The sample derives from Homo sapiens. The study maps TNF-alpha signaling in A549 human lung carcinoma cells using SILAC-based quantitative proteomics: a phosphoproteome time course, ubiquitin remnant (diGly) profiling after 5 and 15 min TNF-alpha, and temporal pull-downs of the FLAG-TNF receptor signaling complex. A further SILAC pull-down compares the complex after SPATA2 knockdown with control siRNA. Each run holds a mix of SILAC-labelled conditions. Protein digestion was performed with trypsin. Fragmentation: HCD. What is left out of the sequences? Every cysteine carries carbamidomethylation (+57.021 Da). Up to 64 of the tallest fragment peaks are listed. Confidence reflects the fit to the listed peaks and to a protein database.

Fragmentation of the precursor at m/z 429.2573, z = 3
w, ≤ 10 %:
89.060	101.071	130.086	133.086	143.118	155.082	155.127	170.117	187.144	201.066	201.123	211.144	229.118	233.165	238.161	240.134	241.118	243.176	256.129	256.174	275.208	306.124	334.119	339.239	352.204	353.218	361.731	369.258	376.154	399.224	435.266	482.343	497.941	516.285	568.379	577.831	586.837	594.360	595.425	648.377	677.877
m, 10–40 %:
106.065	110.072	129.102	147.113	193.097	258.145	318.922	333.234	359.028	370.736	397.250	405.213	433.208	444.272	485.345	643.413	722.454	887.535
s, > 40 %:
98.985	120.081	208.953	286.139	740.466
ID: IN(+0.98)GIFPGTPLKK - 99%
PTMs: deamidation on N2
Formula: C61H100N14O16
Monoisotopic mass: 1284.7442 Da
Explained intensity: 49%
Cleavages seen: 9 of 11
Precursor neutral mass: 1284.750 Da
Residues the ladder does not order: G7-T8, P9-L10
Ions assigned: 120.081 = imm(F) | 129.102 = y1-H2O | 130.086 = y1-NH3 | 147.113 = y1 | 155.082 = int PG | 201.123 = a2 | 211.144 = int PL | 229.118 = b2 | 243.176 = y4++ | 256.129 = int PGT | 258.145 = a3 | 275.208 = y2 | 286.139 = b3 | 339.239 = int PLK | 353.218 = y10+++ | 361.731 = y7-H2O++ | 370.736 = y7++ | 399.224 = b4 | 433.208 = int N(+0.98)GIF | 435.266 = y8-H2O++ | 444.272 = y8++ | 485.345 = y4 | 568.379 = y5-H2O | 577.831 = y11-H2O++ | 586.837 = y11++ | 594.360 = int PGTPLK | 643.413 = y6 | 722.454 = y7-H2O | 740.466 = y7 | 887.535 = y8